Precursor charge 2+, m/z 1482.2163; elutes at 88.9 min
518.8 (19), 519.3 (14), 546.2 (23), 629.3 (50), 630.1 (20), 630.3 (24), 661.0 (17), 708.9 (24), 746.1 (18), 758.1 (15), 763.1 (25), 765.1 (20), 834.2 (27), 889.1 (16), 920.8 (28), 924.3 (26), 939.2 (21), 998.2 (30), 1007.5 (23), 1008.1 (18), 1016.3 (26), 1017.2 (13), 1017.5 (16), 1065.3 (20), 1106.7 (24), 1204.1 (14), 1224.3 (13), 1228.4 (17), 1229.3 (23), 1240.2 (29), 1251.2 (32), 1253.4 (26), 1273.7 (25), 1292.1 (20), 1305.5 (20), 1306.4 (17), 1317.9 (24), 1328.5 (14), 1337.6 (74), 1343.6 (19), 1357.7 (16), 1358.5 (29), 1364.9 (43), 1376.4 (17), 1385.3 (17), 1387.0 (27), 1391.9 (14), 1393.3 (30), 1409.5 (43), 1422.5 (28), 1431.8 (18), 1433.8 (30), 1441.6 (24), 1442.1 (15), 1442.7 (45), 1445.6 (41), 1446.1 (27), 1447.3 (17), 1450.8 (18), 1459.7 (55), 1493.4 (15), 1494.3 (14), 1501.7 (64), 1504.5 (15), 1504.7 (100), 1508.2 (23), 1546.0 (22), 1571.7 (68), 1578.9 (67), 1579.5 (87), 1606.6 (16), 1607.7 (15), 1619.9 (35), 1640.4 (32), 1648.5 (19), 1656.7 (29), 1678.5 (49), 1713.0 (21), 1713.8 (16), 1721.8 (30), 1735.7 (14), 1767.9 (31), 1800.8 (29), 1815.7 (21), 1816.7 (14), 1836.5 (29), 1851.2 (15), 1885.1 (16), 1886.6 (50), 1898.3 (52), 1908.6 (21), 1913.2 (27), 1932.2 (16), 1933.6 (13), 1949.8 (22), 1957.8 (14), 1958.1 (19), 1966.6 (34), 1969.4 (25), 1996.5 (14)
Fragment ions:
| m/z | ion |
|---|---|
| 629.3 | y(5) |
| 1016.3 | y(8) |
| 1228.4 | y(10) |
| 1357.7 | y(11) |
| 1713.0 | y(14) |
| 519.3 | b(2) |
| 1007.5 | b(6) |
| 1251.2 | b(8) |
| 1364.9 | b(9) |
| 1606.6 | b(11) |
| 1735.7 | b(12) |
| 1017.2 | y(8) isotope |
| 1607.7 | b(11) isotope |
Proposed sequence: [TMTpro]-VDDEEDEDLEIELVEEEPPFLR
Reliability: 0.90
Calculated monoisotopic mass: 2962.4144 Da | Matched intensity: 11% | Cleavages seen: 8 of 21 | Protein match: ATP-dependent RNA helicase DHX8 (DHX8, Q14562) | Protein positions: 429-450 | Precursor neutral mass: 2962.418 Da

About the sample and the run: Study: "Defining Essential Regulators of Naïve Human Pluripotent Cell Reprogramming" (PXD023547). The biological material was derived from Homo sapiens. Recorded for this sample: material: pluripotent stem cell chromatin; extract: anti-PCGF3+5 chromatin immunoprecipitation (RIME). Digestion protease: trypsin. Recorded with CID fragmentation (instrument: Orbitrap Fusion Lumos). The fragment scans are low resolution (about ±0.5 m/z).